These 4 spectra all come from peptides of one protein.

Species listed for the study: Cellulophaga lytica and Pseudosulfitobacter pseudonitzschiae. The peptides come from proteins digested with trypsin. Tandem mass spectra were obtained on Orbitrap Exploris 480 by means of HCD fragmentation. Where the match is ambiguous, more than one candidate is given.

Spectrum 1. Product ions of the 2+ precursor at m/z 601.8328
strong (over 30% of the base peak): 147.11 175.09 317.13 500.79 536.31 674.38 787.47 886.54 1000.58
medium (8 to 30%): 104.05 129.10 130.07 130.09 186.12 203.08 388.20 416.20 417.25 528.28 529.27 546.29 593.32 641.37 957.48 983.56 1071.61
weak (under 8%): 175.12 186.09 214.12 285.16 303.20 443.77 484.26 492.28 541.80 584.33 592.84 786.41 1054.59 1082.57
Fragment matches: 147.11 y(1), 303.20 y(3), 417.25 y(4), 546.29 y(5), 674.38 y(6), 787.47 y(7), 886.54 y(8), 443.77 y(8)^2+, 1000.58 y(9), 500.79 y(9)^2+, 1071.61 y(10), 536.31 y(10)^2+, 203.08 b(2), 317.13 b(3), 416.20 b(4), 957.48 b(9), 129.10 y(1)-18, 130.09 y(1)-17, 528.28 y(5)-18, 983.56 y(9)-17, 492.28 y(9)-17^2+, 1054.59 y(10)-17, 175.09 a(2), 388.20 a(4), 593.32 precursor-17^2+, 186.09 internal AN, 186.12 internal NV-28, 214.12 internal NV, 285.16 internal ANV, 104.05 M immonium
Proposed peptide: MANVLKENGVK [confident]

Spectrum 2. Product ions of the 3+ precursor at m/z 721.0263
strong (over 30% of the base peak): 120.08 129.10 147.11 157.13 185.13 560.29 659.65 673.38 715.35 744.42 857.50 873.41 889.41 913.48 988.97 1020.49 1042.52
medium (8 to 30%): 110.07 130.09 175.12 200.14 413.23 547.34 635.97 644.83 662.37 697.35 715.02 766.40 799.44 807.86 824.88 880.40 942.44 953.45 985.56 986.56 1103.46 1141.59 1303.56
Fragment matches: 147.11 y(1), 547.34 y(5), 662.37 y(6), 799.44 y(7), 913.48 y(8), 1042.52 y(9), 1141.59 y(10), 644.83 y(11)^2+, 824.88 y(14)^2+, 889.41 y(15)^2+, 953.45 y(16)^2+, 635.97 y(16)^3+, 988.97 y(17)^2+, 659.65 y(17)^3+, 697.35 y(18)^3+, 185.13 b(2), 873.41 b(8), 1020.49 b(9), 807.86 b(14)^2+, 129.10 y(1)-18, 130.09 y(1)-17, 880.40 y(15)-18^2+, 942.44 b(17)-18^2+, 157.13 a(2), 715.02 precursor-18^3+, 715.35 precursor-17^3+, 200.14 internal AK, 110.07 H immonium, 120.08 F immonium
Proposed peptide: ALAKENMDFVENHDLSSLK [confident]

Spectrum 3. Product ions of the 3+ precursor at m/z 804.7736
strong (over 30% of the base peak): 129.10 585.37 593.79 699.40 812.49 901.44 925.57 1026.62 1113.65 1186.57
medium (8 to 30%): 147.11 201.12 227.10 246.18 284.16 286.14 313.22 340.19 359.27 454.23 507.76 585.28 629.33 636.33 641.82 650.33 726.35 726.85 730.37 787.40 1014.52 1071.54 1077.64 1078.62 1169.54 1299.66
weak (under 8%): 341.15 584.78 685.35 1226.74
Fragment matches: 147.11 y(1), 246.18 y(2), 359.27 y(3), 699.40 y(6), 812.49 y(7), 925.57 y(8), 1026.62 y(9), 1113.65 y(10), 1226.74 y(11), 313.22 b(3), 629.33 b(6), 730.37 b(7), 787.40 b(8), 901.44 b(9), 1014.52 b(10), 507.76 b(10)^2+, 1071.54 b(11), 1186.57 b(12), 593.79 b(12)^2+, 1299.66 b(13), 650.33 b(13)^2+, 129.10 y(1)-18, 1169.54 b(12)-17, 584.78 b(12)-18^2+, 585.28 b(12)-17^2+, 641.82 b(13)-17^2+, 201.12 internal IS, 227.10 internal PE, 286.14 internal LGD, 340.19 internal PEI, 341.15 internal NPE, 454.23 internal LNPE
Proposed peptide: KIASNDTGNLGDISTLLNPEIVK [confident]

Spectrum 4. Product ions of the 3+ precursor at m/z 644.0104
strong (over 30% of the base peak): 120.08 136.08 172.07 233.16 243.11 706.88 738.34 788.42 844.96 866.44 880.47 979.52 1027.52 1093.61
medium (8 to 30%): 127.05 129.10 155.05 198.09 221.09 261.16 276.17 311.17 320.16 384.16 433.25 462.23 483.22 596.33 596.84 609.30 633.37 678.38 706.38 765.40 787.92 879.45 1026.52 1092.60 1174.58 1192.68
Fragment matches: 276.17 y(2), 462.23 y(4), 609.30 y(5), 738.34 y(6), 866.44 y(7), 979.52 y(8), 1092.60 y(9), 706.38 y(12)^2+, 787.92 y(13)^2+, 172.07 b(2), 243.11 b(3), 1192.68 b(11), 596.84 b(11)^2+, 155.05 b(2)-17, 221.09 internal YG, 320.16 internal GYV, 384.16 internal YGY, 433.25 internal GYVI, 483.22 internal YGYV, 120.08 F immonium, 136.08 Y immonium
Proposed peptide: GNALYGYVILKEFGETR [confident]

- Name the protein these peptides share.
  Acetate--CoA ligase (Celly_1908, F0RCN4, Cellulophaga lytica).

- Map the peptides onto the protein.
  MANVLKENGVK (108-118), ALAKENMDFVENHDLSSLK (349-367), GNALYGYVILKEFGETR (543-559), KIASNDTGNLGDISTLLNPEIVK (606-628).

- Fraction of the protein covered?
  70 of 635 residues; coverage 11%.